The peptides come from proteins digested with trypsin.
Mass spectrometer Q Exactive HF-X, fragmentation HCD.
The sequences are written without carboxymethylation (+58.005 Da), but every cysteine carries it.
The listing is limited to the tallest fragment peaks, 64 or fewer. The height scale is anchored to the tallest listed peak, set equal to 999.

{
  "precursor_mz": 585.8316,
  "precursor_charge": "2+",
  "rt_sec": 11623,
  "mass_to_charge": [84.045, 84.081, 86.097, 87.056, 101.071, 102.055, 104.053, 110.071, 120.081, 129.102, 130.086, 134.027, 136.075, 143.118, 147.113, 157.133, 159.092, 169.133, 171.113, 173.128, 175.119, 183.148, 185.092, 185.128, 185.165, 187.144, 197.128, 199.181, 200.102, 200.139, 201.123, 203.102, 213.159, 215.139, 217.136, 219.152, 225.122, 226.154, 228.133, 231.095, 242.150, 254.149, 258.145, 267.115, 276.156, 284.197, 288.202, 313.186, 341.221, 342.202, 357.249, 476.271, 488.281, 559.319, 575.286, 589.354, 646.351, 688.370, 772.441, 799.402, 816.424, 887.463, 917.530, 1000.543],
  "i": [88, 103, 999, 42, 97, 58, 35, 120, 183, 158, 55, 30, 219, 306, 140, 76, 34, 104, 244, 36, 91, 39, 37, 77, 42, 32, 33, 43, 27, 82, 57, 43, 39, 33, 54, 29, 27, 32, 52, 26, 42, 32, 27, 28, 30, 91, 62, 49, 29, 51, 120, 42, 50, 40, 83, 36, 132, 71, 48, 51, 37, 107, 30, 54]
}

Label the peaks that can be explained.
- imm(Q-NH3), 84.045
- imm(K-NH3), 84.081
- imm(L/I), 86.097
- imm(Q), 101.071
- y1-H2O, 129.102
- y1-NH3, 130.086
- a2, 143.118
- y1, 147.113
- internal LA-CO, 157.133
- b2, 171.113
- internal LA, 185.128
- internal VL-CO, 185.165
- internal AQ, 200.102
- internal VL, 213.159
- internal QL, 242.150
- b3, 284.197
- internal LAQ, 313.186
- y3, 357.249
- y5, 575.286
- y6, 688.370
- y7-NH3, 799.402
- y7, 816.424
- y8, 887.463
- y9, 1000.543

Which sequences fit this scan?
AVLAQLGCPIK
Estimated probability: 99%

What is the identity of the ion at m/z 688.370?
Assignment for m/z 688.370: y6, i.e. the last 6 residues (LGCPIK), charge 1+.

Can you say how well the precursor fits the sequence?
Error +0.7 ppm vs. calculated m/z 585.8312.

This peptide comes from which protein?
NLR family member X1 (Nlrx1, Q3TL44, Mus musculus), residues 637 to 647; the same sequence is also encoded elsewhere (other genes: 1).